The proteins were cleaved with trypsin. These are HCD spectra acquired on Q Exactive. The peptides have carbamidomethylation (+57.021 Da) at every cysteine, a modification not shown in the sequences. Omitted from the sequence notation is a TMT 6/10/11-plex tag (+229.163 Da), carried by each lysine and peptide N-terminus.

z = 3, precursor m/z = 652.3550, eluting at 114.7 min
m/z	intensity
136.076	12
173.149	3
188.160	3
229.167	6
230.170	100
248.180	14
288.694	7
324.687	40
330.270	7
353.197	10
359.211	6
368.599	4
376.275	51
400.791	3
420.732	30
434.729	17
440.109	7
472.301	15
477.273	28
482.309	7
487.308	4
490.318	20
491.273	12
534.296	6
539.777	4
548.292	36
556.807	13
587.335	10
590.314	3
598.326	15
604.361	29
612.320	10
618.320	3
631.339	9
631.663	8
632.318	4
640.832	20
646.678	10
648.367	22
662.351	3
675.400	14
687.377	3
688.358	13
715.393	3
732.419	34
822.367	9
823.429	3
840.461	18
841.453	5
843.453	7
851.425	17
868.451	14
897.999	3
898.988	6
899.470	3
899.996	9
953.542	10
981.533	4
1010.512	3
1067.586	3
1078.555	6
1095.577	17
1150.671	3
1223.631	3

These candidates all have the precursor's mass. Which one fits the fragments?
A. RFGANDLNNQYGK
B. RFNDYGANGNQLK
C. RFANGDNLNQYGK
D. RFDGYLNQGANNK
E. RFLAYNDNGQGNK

RFDGYLNQGANNK (D). Match counts for b and y ions: 1 for A, 1 for B, 1 for C, 17 for D and 7 for E.

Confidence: 99%
Matched peaks: 136.076 [imm Y], 230.170 [cleaved tag], 324.687 [b(3)²⁺], 353.197 [b(4)²⁺], 376.275 [y(1)], 434.729 [b(5)²⁺], 490.318 [y(2)], 491.273 [b(6)²⁺], 539.777 [b(7)-NH3²⁺], 548.292 [b(7)²⁺], 587.335 [y(3)-NH3], 604.361 [y(3)], 612.320 [b(8)²⁺], 631.339 [b(3)-NH3], 632.318 [b(9)-NH3²⁺], 640.832 [b(9)²⁺], 646.678 [precursor-NH3³⁺], 648.367 [b(3)], 675.400 [y(4)], 687.377 [b(4)-H2O], 688.358 [b(4)-NH3], 715.393 [y(5)-NH3], 732.419 [y(5)], 840.461 [a(5)], 843.453 [y(6)-NH3], 851.425 [b(5)-NH3], 868.451 [b(5)], 953.542 [a(6)], 981.533 [b(6)], 1067.586 [a(7)], 1078.555 [b(7)-NH3], 1095.577 [b(7)], 1223.631 [b(8)]